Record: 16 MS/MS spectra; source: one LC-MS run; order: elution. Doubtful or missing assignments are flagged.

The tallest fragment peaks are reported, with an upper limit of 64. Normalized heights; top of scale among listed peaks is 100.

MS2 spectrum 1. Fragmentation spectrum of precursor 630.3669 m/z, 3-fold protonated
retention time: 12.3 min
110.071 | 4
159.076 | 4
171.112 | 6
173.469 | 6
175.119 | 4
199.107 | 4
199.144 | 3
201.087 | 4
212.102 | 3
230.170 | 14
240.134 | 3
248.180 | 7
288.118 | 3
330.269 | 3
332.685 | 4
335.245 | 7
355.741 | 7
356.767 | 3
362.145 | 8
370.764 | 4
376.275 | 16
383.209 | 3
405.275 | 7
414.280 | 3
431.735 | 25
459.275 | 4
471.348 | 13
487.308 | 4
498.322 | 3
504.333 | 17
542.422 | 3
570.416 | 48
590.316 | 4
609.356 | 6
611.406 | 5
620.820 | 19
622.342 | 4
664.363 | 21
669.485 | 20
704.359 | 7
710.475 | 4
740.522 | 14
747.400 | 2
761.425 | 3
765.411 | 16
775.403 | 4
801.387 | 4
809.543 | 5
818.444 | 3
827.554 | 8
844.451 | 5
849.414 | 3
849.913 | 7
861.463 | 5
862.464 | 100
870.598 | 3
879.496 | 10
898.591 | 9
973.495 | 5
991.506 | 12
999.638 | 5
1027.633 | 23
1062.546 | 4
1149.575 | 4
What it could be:
* K[TMT6plex]LVVASAEPTC[Carbamidomethyl]QK[TMT6plex] (prob. 95%)
Fragment annotation: int(AS) at 159.076, int(VA) at 171.112, int(PT) at 199.107, int(VV) at 199.144, int(AE) at 201.087, intact tag at 230.170, int(SAE) at 288.118, a1 at 330.269, y3^2+ at 332.685, b4^2+ at 335.245, b5^2+ at 370.764, y1 at 376.275, y4^2+ at 383.209, b6-H2O^2+ at 405.275, b6^2+ at 414.280, y5^2+ at 431.735, b2 at 471.348, y2-NH3 at 487.308, y2 at 504.333, a3 at 542.422, b3 at 570.416, y3 at 664.363, b4 at 669.485, b5 at 740.522, y4-H2O at 747.400, y4 at 765.411, b6-H2O at 809.543, b6 at 827.554, y5-H2O at 844.451, y5 at 862.464, a7 at 870.598, b7 at 898.591, y6-H2O at 973.495, y6 at 991.506, a8 at 999.638, b8 at 1027.633, y7 at 1062.546, y8 at 1149.575

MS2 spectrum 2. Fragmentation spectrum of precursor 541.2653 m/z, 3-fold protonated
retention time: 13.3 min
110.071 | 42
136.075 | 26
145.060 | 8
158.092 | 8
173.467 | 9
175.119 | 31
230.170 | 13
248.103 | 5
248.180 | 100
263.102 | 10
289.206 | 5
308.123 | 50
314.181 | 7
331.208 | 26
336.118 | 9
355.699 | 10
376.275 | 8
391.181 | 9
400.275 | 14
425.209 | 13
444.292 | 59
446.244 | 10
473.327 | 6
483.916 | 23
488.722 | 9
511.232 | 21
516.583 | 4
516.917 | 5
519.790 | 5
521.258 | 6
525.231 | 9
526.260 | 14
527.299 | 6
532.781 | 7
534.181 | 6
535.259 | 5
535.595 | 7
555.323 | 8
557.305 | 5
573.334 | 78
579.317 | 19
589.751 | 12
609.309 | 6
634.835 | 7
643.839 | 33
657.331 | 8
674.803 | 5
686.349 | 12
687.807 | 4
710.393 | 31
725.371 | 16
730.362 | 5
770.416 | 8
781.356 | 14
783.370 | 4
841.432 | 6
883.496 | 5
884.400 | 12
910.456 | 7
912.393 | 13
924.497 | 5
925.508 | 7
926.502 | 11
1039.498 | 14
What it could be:
* [TMT6plex]-D[Carbamidomethyl]YESMHEIGVR (prob. 55%)
* [TMT6plex]-DYE[Carbamidomethyl]SMHEIGVR (prob. 20%)
Fragment annotation (top candidate): H immonium at 110.071, Y immonium at 136.075, y1-NH3 at 158.092, y1 at 175.119, intact tag at 230.170, y3-NH3 at 314.181, y3 at 331.208, y6^2+ at 355.699, y4 at 444.292, int(MHEI) at 511.232, b6^2+ at 525.231, parent-H2O^3+ at 535.259, parent-H2O^3+ M+1 at 535.595, y5-H2O at 555.323, y5 at 573.334, b7^2+ at 589.751, b9^2+ at 674.803, y6 at 710.393, b4 at 781.356, y7 at 841.432, a5 at 884.400, y8-H2O at 910.456, b5 at 912.393, y9-H2O at 1039.498

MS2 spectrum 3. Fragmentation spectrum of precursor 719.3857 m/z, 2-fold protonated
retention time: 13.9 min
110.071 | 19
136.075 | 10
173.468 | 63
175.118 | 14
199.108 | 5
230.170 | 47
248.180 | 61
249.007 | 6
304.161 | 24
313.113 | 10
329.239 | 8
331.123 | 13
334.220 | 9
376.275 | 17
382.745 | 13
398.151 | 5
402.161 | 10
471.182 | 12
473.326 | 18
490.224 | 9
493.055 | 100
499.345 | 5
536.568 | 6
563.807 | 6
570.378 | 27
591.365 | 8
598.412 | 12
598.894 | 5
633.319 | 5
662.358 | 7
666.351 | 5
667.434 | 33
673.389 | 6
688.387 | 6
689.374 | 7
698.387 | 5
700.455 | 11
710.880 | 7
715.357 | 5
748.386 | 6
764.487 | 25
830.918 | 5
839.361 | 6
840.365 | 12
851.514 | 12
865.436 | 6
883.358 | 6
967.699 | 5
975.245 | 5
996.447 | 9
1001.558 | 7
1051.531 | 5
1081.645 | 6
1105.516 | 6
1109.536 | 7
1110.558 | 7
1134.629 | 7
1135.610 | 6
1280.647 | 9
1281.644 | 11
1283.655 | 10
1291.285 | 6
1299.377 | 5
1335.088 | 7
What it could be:
* [TMT6plex]-VLGVPHDADER selected as M+1 (prob. 75%)
Fragment annotation: H immonium at 110.071, y1 at 175.118, intact tag at 230.170, y2 at 304.161, b1 at 329.239, y3-NH3 at 402.161, y4 at 490.224, b3 at 499.345, b4 at 598.412, y7 at 839.361, y7 M+1 at 840.365

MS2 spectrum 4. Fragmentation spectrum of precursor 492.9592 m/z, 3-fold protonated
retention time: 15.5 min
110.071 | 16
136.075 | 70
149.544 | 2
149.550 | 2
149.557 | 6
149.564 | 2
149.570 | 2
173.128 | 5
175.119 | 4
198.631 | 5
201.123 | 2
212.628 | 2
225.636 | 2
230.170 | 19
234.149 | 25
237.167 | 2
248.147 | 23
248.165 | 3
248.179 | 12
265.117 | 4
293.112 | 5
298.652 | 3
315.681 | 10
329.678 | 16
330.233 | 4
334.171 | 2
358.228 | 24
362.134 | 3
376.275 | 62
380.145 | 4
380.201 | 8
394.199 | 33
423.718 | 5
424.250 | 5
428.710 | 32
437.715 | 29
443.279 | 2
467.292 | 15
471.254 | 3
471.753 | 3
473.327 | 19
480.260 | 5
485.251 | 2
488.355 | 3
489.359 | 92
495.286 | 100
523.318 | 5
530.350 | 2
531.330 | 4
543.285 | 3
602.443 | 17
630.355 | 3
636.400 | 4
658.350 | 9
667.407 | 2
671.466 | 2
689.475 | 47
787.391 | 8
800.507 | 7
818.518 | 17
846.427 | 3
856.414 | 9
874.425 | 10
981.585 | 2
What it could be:
* [TMT6plex]-QHYESILK[TMT6plex] selected as M+1 (prob. 99%)
Fragment annotation: H immonium at 110.071, Y immonium at 136.075, int(SI-CO) at 173.128, int(SI) at 201.123, intact tag at 230.170, b2^2+ at 248.147, int(YE-CO) at 265.117, int(YE) at 293.112, b3^2+ at 329.678, a1 at 330.233, b1 at 358.228, int(YES-H2O) at 362.134, y1 at 376.275, int(YES) at 380.145, b4^2+ at 394.199, b5-H2O^2+ at 428.710, b5^2+ at 437.715, a2 at 467.292, b6-H2O^2+ at 485.251, y2 at 489.359, b2 at 495.286, y3 at 602.443, a3 at 630.355, b3 at 658.350, y4-H2O at 671.466, y4 at 689.475, b4 at 787.391, y5-H2O at 800.507, y5 at 818.518, a5 at 846.427, b5-H2O at 856.414, b5 at 874.425, y6 at 981.585

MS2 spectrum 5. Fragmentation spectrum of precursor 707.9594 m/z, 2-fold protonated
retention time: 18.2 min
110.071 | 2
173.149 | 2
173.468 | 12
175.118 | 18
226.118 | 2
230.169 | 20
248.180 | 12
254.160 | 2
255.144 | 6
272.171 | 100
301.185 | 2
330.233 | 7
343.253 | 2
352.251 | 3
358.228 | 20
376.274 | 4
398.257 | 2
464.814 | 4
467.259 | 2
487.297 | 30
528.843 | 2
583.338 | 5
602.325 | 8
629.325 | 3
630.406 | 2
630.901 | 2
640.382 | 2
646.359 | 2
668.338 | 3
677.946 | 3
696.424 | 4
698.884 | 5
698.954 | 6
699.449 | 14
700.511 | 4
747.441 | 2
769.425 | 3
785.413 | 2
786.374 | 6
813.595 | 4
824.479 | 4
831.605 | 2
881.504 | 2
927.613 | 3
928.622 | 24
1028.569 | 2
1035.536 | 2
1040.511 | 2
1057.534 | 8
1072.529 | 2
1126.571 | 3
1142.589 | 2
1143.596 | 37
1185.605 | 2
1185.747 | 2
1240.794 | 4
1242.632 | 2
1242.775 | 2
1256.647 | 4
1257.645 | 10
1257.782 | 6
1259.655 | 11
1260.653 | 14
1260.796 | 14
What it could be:
* [TMT6plex]-LK[TMT6plex]IN[Deamidated]GALAR (prob. 99%)
Fragment annotation: y1 at 175.118, intact tag at 230.169, b1 at 343.253, b4^2+ at 464.814, y5 at 487.297, b6^2+ at 528.843, y6 at 602.325, parent-H2O^2+ at 698.954, parent-NH3^2+ at 699.449, b2 at 700.511, b3 at 813.595, b4 at 928.622, b8 at 1240.794

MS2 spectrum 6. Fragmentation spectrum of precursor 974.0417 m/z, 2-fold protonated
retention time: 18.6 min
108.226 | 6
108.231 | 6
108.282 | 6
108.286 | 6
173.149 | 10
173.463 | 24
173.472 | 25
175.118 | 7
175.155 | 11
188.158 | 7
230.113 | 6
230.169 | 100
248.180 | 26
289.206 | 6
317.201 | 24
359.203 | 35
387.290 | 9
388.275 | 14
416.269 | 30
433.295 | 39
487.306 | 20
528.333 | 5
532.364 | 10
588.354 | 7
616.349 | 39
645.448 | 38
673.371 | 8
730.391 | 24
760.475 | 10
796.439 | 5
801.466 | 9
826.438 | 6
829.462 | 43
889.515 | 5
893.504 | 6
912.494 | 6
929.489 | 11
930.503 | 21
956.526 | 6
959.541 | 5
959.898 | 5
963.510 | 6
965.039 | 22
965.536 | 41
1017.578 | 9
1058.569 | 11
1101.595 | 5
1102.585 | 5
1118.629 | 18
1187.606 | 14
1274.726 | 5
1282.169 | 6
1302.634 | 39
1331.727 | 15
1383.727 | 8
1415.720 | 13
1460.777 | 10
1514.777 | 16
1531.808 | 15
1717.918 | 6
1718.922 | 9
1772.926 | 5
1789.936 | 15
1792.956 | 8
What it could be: no peptide assigned

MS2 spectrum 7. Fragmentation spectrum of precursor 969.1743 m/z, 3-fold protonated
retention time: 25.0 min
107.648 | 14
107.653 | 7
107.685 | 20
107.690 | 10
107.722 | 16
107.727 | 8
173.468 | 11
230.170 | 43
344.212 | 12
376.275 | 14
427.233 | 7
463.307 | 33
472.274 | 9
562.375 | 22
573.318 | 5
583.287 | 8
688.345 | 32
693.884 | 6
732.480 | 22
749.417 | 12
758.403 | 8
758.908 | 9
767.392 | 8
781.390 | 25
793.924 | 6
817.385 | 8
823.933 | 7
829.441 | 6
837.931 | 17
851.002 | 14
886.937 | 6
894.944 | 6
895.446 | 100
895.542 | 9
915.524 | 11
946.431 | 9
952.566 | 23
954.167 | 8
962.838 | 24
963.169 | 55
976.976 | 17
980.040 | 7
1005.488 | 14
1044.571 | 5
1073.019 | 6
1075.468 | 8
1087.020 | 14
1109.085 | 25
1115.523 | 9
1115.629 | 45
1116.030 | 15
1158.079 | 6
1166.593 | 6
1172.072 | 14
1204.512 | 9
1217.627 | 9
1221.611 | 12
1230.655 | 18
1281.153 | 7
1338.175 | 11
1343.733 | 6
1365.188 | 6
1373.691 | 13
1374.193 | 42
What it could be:
* [TMT6plex]-NQTDEEEEK[TMT6plex]IDYGYGLVSK[TMT6plex] selected as M+1 (prob. 99%)
Fragment annotation: intact tag at 230.170, b1 at 344.212, y1 at 376.275, y2 at 463.307, b2 at 472.274, y3 at 562.375, b3 at 573.318, b4 at 688.345, y5 at 732.480, b9^2+ at 781.390, b5 at 817.385, b10^2+ at 837.931, y11^2+ at 851.002, b11-NH3^2+ at 886.937, b11^2+ at 895.446, y6 at 895.542, y12^2+ at 915.524, b6 at 946.431, y7 at 952.566, parent-H2O^3+ at 962.838, parent-NH3^3+ at 963.169, b12^2+ at 976.976, y13^2+ at 980.040, b13^2+ at 1005.488, y14^2+ at 1044.571, b7 at 1075.468, b14^2+ at 1087.020, y15^2+ at 1109.085, b15^2+ at 1115.523, y8 at 1115.629, b15^2+ M+1 at 1116.030, y16-NH3^2+ at 1158.079, y16^2+ at 1166.593, b16^2+ at 1172.072, b8 at 1204.512, b17^2+ at 1221.611, y9 at 1230.655, y18^2+ at 1281.153, y10 at 1343.733

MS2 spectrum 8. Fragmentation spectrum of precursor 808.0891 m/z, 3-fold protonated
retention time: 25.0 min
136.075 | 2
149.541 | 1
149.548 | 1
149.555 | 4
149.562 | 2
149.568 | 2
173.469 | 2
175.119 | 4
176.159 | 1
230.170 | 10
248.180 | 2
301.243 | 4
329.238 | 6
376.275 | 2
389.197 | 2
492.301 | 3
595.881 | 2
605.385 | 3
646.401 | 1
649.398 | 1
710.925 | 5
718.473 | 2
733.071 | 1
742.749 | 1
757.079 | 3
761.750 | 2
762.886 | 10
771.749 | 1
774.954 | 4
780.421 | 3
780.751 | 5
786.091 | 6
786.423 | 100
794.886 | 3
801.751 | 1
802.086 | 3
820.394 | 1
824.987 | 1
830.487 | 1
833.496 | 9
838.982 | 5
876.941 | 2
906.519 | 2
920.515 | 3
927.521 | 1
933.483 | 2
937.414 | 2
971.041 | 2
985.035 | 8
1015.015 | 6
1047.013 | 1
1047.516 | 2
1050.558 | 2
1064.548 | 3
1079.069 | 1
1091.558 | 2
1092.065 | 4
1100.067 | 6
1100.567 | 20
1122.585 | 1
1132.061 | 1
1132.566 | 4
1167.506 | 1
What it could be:
* [TMT6plex]-VYLLDK[TMT6plex]TEQQYEMM[Oxidation]R selected as M+1 (prob. 70%)
* [TMT6plex]-VYLLDK[TMT6plex]TEQQYEM[Oxidation]MR selected as M+1 (prob. 25%)
Fragment annotation (top candidate): Y immonium at 136.075, y1 at 175.119, intact tag at 230.170, a1 at 301.243, b1 at 329.238, y3-CH4SO at 389.197, b2 at 492.301, b6^2+ at 595.881, b3 at 605.385, b7^2+ at 646.401, b8^2+ at 710.925, b4 at 718.473, y10-CH4SO^2+ at 762.886, b9^2+ at 774.954, parent-CH4SO^3+ at 786.423, y10^2+ at 794.886, parent-H2O^3+ at 801.751, parent-NH3^3+ at 802.086, b5 at 833.496, b10^2+ at 838.982, b11^2+ at 920.515, y7-CH4SO at 937.414, b12^2+ at 985.035, y14-CH4SO^2+ at 1015.015, y14^2+ at 1047.013, y14^2+ M+1 at 1047.516, b13^2+ at 1050.558, y9-CH4SO at 1167.506

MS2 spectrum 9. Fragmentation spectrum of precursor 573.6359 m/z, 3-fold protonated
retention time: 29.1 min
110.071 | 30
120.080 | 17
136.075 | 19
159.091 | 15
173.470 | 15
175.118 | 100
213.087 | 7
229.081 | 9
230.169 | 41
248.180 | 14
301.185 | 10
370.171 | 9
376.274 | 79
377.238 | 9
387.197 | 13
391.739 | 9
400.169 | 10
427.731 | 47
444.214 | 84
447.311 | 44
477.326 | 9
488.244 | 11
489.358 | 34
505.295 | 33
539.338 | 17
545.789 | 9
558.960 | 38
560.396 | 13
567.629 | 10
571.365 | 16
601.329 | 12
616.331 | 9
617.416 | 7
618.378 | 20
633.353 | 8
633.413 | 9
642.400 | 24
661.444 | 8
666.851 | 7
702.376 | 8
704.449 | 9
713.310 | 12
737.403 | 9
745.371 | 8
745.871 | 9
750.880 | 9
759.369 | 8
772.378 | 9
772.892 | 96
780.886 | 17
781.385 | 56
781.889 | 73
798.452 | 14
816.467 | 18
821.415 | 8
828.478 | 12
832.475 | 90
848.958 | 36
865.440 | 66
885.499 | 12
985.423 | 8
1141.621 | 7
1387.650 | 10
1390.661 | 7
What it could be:
* [TMT6plex]-FQIVDYTITPDR, carrying a sodium ion in place of a proton (+21.982 Da) at an undetermined site (prob. 90%)
Fragment annotation: F immonium at 120.080, Y immonium at 136.075, y1 at 175.118, intact tag at 230.169, y3-NH3 at 370.171, b1 at 377.238, y3 at 387.197, y4 at 488.244, b2 at 505.295, parent-H2O^3+ at 567.629, y5 at 601.329, b3 at 618.378, y6 at 702.376, y7 at 865.440, y8-NH3 at 985.423

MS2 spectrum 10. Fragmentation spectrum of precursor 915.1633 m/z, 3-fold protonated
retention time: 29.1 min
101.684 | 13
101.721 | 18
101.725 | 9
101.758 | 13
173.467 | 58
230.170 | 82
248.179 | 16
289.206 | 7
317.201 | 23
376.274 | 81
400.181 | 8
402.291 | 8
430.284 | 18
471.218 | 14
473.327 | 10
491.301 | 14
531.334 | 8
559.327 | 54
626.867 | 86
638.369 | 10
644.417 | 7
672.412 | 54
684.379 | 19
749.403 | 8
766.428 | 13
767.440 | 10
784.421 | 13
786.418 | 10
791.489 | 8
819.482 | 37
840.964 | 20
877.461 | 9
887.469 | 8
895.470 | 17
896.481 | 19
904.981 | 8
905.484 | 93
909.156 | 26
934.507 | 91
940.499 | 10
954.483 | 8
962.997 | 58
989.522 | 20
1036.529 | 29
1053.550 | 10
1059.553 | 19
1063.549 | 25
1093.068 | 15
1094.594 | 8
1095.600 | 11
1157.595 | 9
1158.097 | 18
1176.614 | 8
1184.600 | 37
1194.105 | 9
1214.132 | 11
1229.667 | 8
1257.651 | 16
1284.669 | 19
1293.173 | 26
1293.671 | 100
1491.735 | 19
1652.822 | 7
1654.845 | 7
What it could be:
* [TMT6plex]-SLELFN[Deamidated]EIAEDK[TMT6plex]EQFDK[TMT6plex] (prob. 90%)
Fragment annotation: intact tag at 230.170, a1 at 289.206, b1 at 317.201, y1 at 376.274, a2 at 402.291, b2 at 430.284, y2 at 491.301, a3 at 531.334, b3 at 559.327, y6^2+ at 626.867, y3 at 638.369, a4 at 644.417, b4 at 672.412, y7^2+ at 684.379, y4-NH3 at 749.403, y4 at 766.428, y9^2+ at 784.421, a5 at 791.489, b5 at 819.482, y10^2+ at 840.964, y5-H2O at 877.461, y5 at 895.470, y11-H2O^2+ at 896.481, y11^2+ at 905.484, parent-H2O^3+ at 909.156, b6 at 934.507, y12-NH3^2+ at 954.483, y12^2+ at 962.997, b13^2+ at 989.522, y13^2+ at 1036.529, b14^2+ at 1053.550, b7 at 1063.549, y14^2+ at 1093.068, y15^2+ at 1157.595, y15^2+ M+1 at 1158.097, b16^2+ at 1184.600, y16^2+ at 1214.132, b9-H2O at 1229.667, b11 at 1491.735

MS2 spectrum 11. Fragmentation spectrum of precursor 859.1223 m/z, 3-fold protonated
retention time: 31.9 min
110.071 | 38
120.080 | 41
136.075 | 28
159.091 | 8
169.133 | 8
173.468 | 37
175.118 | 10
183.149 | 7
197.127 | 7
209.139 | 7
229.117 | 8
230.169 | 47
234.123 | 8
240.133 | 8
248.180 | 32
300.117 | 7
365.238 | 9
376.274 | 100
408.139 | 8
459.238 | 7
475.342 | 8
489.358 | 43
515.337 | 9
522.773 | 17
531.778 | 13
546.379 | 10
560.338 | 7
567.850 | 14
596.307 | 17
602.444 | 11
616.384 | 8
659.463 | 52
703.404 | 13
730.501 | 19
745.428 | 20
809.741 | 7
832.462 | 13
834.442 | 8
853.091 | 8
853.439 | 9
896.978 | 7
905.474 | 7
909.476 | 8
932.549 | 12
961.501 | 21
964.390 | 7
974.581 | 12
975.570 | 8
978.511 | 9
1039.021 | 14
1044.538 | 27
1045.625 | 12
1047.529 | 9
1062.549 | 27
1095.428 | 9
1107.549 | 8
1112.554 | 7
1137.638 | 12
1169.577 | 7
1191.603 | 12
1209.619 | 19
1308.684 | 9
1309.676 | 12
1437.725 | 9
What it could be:
* [TMT6plex]-TAITESETFVEYDEAGLIK[TMT6plex] selected as M+1 (prob. 99%)
Fragment annotation: F immonium at 120.080, Y immonium at 136.075, int(VE) at 229.117, intact tag at 230.169, y1 at 376.274, int(EYD) at 408.139, y2 at 489.358, b3 at 515.337, y3 at 602.444, b4 at 616.384, y4 at 659.463, y5 at 730.501, b5 at 745.428, b6 at 832.462, b7 at 961.501, b8-H2O at 1044.538, b8 at 1062.549, y8 at 1137.638, b9-H2O at 1191.603, b9 at 1209.619, b10 at 1308.684, b11 at 1437.725

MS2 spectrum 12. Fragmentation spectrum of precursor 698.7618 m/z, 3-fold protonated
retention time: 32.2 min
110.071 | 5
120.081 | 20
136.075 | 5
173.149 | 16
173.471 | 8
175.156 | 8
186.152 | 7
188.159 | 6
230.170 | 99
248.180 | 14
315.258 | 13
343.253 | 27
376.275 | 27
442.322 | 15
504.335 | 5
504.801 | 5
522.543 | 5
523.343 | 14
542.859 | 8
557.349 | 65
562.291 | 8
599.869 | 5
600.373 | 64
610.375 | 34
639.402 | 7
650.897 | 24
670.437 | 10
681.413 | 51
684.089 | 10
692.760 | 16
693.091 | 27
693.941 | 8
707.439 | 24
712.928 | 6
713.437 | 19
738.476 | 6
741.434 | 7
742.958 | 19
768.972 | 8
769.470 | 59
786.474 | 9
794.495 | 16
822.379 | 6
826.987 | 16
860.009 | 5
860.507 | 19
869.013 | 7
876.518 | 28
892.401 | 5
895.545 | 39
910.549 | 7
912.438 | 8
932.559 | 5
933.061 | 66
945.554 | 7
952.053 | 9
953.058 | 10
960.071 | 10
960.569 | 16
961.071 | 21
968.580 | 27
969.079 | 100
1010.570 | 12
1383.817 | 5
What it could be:
* [TMT6plex]-LVDLK[TMT6plex]D[Carbamidomethyl]TIASFK[TMT6plex] (prob. 65%)
Fragment annotation: F immonium at 120.081, intact tag at 230.170, a1 at 315.258, b1 at 343.253, y1 at 376.275, b2 at 442.322, y2 at 523.343, b3 at 557.349, b6^2+ at 600.373, y3 at 610.375, b7^2+ at 650.897, b4 at 670.437, y4 at 681.413, parent-H2O^3+ at 692.760, parent-NH3^3+ at 693.091, b8^2+ at 707.439, y8^2+ at 712.928, b9^2+ at 742.958, y9^2+ at 769.470, b10^2+ at 786.474, y5 at 794.495, y10^2+ at 826.987, b11^2+ at 860.009, y11^2+ at 876.518, y6 at 895.545

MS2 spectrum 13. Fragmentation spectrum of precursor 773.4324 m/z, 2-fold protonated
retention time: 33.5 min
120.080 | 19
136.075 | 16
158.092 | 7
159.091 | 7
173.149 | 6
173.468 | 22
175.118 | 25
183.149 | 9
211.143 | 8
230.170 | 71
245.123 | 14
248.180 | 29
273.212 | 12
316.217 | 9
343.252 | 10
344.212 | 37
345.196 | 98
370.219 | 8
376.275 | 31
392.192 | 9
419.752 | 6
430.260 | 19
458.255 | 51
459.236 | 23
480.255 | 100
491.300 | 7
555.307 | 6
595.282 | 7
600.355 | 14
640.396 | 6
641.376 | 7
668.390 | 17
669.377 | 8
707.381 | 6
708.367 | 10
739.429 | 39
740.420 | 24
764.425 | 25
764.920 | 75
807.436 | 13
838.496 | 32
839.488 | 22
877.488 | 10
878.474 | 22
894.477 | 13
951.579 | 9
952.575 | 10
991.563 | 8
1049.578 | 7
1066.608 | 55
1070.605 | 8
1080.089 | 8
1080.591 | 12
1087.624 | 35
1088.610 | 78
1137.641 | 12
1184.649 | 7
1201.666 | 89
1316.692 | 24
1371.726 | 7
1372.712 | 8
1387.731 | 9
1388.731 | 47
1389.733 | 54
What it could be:
* [TMT6plex]-NNPLAVLN[Deamidated]AFSR (prob. 99%)
Fragment annotation: F immonium at 120.080, y1-NH3 at 158.092, y1 at 175.118, int(PL-CO) at 183.149, int(PL) at 211.143, intact tag at 230.170, y2-NH3 at 245.123, a1 at 316.217, b1 at 344.212, y3-NH3 at 392.192, a2 at 430.260, b2 at 458.255, y4 at 480.255, b3 at 555.307, y5 at 595.282, a4 at 640.396, b4 at 668.390, y6 at 708.367, b5 at 739.429, parent-H2O^2+ at 764.425, parent-NH3^2+ at 764.920, y7 at 807.436, b6 at 838.496, y8 at 878.474, b7 at 951.579, b7 M+1 at 952.575, y9 at 991.563, b8-NH3 at 1049.578, b8 at 1066.608, y10-H2O at 1070.605, y10 at 1088.610, b9 at 1137.641, y11-H2O at 1184.649

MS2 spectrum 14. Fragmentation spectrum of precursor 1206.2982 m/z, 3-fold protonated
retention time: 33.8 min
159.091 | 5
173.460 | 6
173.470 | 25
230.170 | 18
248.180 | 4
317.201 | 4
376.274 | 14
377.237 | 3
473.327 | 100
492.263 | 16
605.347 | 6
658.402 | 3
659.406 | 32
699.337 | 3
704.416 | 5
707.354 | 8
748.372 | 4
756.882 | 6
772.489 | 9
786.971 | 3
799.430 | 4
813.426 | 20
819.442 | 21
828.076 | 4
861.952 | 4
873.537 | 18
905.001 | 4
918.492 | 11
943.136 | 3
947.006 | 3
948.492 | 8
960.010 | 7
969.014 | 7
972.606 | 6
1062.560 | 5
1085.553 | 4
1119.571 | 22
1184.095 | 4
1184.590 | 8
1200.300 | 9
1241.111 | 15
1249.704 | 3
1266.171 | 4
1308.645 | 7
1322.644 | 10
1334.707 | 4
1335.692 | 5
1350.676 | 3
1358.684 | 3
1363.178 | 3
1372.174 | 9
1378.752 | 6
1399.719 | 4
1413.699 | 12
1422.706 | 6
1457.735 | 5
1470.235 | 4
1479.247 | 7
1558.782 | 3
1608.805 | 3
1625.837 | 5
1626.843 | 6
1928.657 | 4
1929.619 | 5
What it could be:
* [TMT6plex]-FDLVDEHGRDVLPLTWDENYVTLWPK[TMT6plex] selected as M+1 (prob. 99%)
Fragment annotation: W immonium at 159.091, intact tag at 230.170, y1 at 376.274, b1 at 377.237, y2 at 473.327, b2 at 492.263, b3 at 605.347, y3 at 659.406, b4 at 704.416, b10^2+ at 707.354, b11-NH3^2+ at 748.372, b11^2+ at 756.882, y4 at 772.489, b12^2+ at 813.426, b5 at 819.442, b13^2+ at 861.952, y5 at 873.537, b14^2+ at 918.492, b6 at 948.492, b15-H2O^2+ at 960.010, b15^2+ at 969.014, y6 at 972.606, b7 at 1085.553, b17^2+ at 1119.571, b18^2+ at 1184.095, b18^2+ M+1 at 1184.590, b19^2+ at 1241.111, y8 at 1249.704, y19^2+ at 1266.171, b20^2+ at 1322.644, y20^2+ at 1334.707, b21-H2O^2+ at 1363.178, b21^2+ at 1372.174, y9 at 1378.752, b10 at 1413.699, b22^2+ at 1422.706, b23-H2O^2+ at 1470.235, b23^2+ at 1479.247, b12-NH3 at 1608.805, b12 at 1625.837, b12 M+1 at 1626.843

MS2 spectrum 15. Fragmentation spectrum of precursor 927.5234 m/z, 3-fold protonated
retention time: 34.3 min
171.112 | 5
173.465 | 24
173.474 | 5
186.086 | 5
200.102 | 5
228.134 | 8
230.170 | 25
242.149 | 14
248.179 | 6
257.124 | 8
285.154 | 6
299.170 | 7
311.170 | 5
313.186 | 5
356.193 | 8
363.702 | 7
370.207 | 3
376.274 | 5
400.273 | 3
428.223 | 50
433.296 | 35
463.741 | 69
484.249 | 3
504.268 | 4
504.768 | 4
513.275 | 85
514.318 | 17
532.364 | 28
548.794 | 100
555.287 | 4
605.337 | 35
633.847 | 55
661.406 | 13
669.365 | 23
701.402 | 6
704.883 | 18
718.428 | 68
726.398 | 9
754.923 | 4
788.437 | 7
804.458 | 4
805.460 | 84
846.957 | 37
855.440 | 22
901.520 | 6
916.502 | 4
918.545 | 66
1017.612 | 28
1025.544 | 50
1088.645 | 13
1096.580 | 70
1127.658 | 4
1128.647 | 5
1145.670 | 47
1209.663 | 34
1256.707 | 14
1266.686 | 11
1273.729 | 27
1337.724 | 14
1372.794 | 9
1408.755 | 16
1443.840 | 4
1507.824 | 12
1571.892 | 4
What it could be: no reliable match

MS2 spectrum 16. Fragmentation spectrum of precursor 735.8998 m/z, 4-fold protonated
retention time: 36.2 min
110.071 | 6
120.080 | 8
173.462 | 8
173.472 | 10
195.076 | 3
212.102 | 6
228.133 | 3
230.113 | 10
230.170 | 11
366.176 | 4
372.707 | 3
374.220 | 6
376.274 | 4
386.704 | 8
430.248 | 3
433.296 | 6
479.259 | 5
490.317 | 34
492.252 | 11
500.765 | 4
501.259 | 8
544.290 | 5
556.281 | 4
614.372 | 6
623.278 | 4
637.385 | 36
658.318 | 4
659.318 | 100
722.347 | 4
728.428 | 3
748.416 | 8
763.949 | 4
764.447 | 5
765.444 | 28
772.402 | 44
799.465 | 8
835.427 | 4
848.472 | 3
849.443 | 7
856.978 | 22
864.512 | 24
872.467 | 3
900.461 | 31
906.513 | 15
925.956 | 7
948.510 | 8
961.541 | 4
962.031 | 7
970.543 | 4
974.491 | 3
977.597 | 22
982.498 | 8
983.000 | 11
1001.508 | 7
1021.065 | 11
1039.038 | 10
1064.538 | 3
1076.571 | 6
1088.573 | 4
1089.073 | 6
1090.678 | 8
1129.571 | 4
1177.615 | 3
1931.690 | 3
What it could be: not identified

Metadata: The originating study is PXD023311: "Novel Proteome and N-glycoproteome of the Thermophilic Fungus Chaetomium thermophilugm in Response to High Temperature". Sample source (organism): Thermochaetoides thermophila. Protein cleavage by trypsin. Recorded with HCD fragmentation (instrument: Q Exactive Plus).